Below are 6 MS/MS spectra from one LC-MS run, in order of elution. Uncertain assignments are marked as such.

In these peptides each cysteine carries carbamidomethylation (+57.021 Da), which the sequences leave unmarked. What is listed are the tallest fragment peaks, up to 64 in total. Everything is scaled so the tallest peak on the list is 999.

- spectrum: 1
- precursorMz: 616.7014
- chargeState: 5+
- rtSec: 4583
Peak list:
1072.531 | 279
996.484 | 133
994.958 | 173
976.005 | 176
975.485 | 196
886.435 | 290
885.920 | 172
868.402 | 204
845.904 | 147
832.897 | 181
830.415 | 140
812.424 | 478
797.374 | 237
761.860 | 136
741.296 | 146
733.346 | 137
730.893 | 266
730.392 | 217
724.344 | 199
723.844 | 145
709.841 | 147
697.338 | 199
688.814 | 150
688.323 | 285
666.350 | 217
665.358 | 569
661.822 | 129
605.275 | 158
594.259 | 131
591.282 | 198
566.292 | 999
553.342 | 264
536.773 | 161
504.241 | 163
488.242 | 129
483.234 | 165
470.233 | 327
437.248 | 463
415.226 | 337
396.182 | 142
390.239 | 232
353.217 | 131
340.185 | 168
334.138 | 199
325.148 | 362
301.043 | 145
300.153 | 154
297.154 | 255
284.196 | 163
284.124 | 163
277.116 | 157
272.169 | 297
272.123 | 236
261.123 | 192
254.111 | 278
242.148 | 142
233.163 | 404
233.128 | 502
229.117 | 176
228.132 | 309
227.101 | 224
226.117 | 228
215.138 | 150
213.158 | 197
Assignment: EAAAAEALNFHRPGSEHFAPYFVEYVR selected as M+1, probable
Matched intensity: 33%
Protein: Penicillin-binding protein 1A (mrcA, A0A0K2GID9)
Protein's organism: Nitrospira moscoviensis
Measured neutral mass: 3078.471 Da (M+1 peak)
Interpreted peaks: 437.25 y(3), 566.29 y(4), 665.36 y(5), 812.42 y(6), 975.49 y(7), 488.24 y(7)^2, 1072.53 y(8), 536.77 y(8)^2, 272.12 b(3), 761.86 b(15)^2, 254.11 b(3)-H2O, 325.15 b(4)-H2O, 396.18 b(5)-H2O, 709.84 b(14)-NH3^2, 885.92 b(17)-H2O^2, 994.96 b(19)-H2O^2

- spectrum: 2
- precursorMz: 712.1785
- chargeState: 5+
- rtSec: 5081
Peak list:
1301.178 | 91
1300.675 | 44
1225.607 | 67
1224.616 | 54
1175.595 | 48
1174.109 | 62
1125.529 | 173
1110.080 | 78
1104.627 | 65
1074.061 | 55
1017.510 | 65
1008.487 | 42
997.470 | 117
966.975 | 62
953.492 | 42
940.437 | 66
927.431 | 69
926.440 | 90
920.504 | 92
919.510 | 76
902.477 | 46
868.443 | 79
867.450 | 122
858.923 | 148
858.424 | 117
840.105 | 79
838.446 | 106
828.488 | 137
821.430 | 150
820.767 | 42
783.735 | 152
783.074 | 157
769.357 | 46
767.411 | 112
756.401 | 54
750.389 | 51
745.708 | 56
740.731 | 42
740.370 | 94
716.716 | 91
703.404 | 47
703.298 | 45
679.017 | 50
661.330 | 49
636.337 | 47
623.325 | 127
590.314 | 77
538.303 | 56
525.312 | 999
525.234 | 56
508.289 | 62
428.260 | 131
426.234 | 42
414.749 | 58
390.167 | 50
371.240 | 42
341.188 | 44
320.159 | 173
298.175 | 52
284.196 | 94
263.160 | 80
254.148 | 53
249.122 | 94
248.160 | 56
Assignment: LGLMEVLGVKNEAERQHELAELGTVANQPGPVR selected as M+2, probable
Matched intensity: 43%
Protein: DUF3209 domain-containing protein (NITMOv2_1591, A0A0K2GAP3)
Protein's organism: Nitrospira moscoviensis
Measured neutral mass: 3555.856 Da (M+2 peak)
Interpreted peaks: 371.24 y(3), 428.26 y(4), 525.31 y(5), 263.16 y(5)^2, 767.41 y(7), 838.45 y(8), 284.20 b(3), 1017.51 b(18)^2, 1074.06 b(19)^2, 1174.11 b(21)^2, 783.07 b(21)^3, 820.77 b(22)^3, 508.29 y(5)-NH3, 636.34 y(6)-NH3, 750.39 y(7)-NH3, 821.43 y(8)-NH3, 920.50 y(9)-NH3, 1300.68 b(24)-H2O^2, 1301.18 b(24)-NH3^2, 254.15 int(GPV)

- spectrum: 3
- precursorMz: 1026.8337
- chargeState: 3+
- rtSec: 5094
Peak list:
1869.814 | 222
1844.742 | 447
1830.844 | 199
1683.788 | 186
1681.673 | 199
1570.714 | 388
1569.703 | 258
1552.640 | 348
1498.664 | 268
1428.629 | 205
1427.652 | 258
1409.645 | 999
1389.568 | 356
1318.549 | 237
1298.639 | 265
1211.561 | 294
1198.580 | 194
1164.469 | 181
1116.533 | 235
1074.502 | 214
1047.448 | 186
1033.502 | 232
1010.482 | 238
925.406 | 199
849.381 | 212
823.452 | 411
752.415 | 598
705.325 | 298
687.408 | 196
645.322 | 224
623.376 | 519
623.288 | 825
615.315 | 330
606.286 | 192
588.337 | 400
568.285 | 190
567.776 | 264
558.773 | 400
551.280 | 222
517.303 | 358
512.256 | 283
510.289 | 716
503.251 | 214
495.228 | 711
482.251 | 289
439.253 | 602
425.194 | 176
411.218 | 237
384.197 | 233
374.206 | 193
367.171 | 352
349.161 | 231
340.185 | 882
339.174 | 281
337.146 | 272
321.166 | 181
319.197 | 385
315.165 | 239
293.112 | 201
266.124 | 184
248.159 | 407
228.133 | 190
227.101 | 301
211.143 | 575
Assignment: AASHQQPEIATLFIAASEHDSNLYYATK selected as M+2, secure
Matched intensity: 41%
Protein: Xaa-Pro aminopeptidase (pepP, A0A0K2GFL6)
Protein's organism: Nitrospira moscoviensis
Measured neutral mass: 3077.479 Da (M+2 peak)
Interpreted peaks: 248.16 y(2), 319.20 y(3), 645.32 y(5), 1074.50 y(9), 1211.56 y(10), 606.29 y(10)^2, 1427.65 y(12), 1498.66 y(13), 1569.70 y(14), 367.17 b(4), 495.23 b(5), 623.29 b(6), 849.38 b(8), 425.19 b(8)^2, 1033.50 b(10), 567.78 b(11)^2, 705.33 y(12)-H2O^2, 349.16 b(4)-H2O, 1116.53 b(11)-H2O, 558.77 b(11)-H2O^2, 615.32 b(12)-H2O^2, 339.17 a(4), 315.17 int(SNL), 340.19 int(PEI), 1570.71 y(14) isotope

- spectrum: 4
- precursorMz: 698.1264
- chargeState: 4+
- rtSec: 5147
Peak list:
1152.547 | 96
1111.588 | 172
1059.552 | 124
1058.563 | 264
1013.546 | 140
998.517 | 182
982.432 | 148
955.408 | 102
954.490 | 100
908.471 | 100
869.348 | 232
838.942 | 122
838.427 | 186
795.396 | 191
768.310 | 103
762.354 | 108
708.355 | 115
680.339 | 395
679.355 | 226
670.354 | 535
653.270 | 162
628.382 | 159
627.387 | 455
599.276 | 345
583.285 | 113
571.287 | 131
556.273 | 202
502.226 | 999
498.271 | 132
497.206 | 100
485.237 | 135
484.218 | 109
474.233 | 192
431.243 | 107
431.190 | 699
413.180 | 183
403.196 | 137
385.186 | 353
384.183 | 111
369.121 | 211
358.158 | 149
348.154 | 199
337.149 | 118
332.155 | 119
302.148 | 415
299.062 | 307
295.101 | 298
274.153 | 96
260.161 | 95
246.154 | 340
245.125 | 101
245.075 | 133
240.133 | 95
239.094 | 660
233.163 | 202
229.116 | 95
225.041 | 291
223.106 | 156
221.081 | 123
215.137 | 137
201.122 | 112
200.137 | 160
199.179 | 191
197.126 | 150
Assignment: unknown
Measured neutral mass: 2788.476 Da

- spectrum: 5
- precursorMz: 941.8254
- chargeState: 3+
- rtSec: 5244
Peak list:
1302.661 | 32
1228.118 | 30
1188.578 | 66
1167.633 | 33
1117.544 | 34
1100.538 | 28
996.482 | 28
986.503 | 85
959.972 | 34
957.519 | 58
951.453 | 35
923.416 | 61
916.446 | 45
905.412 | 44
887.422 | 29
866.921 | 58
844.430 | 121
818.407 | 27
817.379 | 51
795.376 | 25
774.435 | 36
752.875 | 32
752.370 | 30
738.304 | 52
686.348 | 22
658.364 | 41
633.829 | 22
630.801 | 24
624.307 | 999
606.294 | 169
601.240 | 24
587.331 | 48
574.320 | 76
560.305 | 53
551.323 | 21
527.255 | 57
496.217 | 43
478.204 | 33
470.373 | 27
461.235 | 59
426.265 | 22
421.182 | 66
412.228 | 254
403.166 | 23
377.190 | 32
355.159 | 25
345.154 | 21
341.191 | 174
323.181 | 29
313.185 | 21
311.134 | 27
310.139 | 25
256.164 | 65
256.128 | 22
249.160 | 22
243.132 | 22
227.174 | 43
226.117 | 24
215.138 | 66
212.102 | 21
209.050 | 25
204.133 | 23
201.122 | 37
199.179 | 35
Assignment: AIALGSQLADRAPEAGIACLGEAPALMR selected as M+1, probable
Matched intensity: 12%
Protein: VWFA domain-containing protein (NITMOv2_4068, A0A0K2GIM2)
Protein's organism: Nitrospira moscoviensis
Measured neutral mass: 2822.454 Da (M+1 peak)
Interpreted peaks: 587.33 y(5), 658.36 y(6), 844.43 y(8), 957.52 y(9), 1117.54 y(10), 1188.58 y(11), 256.16 b(3), 426.27 b(5), 1167.63 b(12)

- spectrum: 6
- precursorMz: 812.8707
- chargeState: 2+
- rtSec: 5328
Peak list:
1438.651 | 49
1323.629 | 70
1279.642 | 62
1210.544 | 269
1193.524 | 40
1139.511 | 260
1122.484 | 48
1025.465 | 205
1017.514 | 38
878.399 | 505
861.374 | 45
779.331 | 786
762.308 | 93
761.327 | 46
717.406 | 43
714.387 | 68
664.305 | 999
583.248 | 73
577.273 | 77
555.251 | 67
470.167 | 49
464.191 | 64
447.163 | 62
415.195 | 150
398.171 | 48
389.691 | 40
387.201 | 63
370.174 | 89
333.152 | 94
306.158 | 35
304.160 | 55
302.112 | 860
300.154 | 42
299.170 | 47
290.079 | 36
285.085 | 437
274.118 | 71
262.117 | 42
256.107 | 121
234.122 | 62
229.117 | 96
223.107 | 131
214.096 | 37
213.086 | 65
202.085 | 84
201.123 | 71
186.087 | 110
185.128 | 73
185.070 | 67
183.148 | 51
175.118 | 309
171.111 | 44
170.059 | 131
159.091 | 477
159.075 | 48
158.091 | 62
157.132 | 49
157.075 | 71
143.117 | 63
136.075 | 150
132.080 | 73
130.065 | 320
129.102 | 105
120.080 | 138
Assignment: WDIANFVN[+0.9840]SLCER, secure
Mass error: -5.1 ppm
Matched intensity: 72%
Protein: Putative Nitrite oxidoreductase, cytochrome c containing membrane subunit (NITMOv2_3640, A0A0K2GHE3)
Protein's organism: Nitrospira moscoviensis
Measured neutral mass: 1623.727 Da
Interpreted peaks: 175.12 y(1), 304.16 y(2), 464.19 y(3), 577.27 y(4), 664.31 y(5), 779.33 y(6), 878.40 y(7), 1025.47 y(8), 1139.51 y(9), 1210.54 y(10), 1323.63 y(11), 1438.65 y(12), 302.11 b(2), 415.20 b(3), 158.09 y(1)-NH3, 447.16 y(3)-NH3, 761.33 y(6)-H2O, 762.31 y(6)-NH3, 861.37 y(7)-NH3, 1122.48 y(9)-NH3, 1193.52 y(10)-NH3, 583.25 b(5)-NH3, 274.12 a(2), 387.20 a(3), 157.13 int(IA-CO), 185.13 int(IA), 186.09 int(AN), 201.12 int(SL), 229.12 int(DI), 234.12 int(NF-CO), 262.12 int(NF), 290.08 int(CE), 299.17 int(IAN), 300.15 int(DIA), 333.15 int(ANF), 120.08 imm F, 159.09 imm W

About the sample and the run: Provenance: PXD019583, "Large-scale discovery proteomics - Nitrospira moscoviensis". The material is from Nitrospira moscoviensis. Conditions of this sample: run type: fraction series; strain: M-1; genome: NZ_CP011801.1; material: cells; medium: NOB mineral salts medium with nitrite; setting: membrane bioreactor, steady state; extract: soluble protein fraction, high pH reversed-phase fractionated; fraction: high pH fraction 6. The proteins were cleaved with trypsin. The instrument was Q Exactive.